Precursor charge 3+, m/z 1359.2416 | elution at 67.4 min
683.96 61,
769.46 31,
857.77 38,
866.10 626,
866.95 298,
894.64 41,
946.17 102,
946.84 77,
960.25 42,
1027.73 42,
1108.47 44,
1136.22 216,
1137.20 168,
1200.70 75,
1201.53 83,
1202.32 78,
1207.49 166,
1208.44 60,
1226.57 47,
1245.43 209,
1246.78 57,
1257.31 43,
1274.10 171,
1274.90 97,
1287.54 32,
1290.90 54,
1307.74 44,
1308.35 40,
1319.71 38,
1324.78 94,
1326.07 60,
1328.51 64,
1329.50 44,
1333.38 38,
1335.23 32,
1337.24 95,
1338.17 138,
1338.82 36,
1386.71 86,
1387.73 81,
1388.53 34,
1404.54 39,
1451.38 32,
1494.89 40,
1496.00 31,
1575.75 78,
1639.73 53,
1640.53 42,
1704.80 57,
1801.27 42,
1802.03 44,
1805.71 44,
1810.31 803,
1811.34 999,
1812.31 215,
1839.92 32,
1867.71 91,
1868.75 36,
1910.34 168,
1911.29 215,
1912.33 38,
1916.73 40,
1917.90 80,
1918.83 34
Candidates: unassigned

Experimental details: Digested with trypsin. Frag. method: CID. Low-resolution MS/MS; allow 0.5 m/z on fragment masses.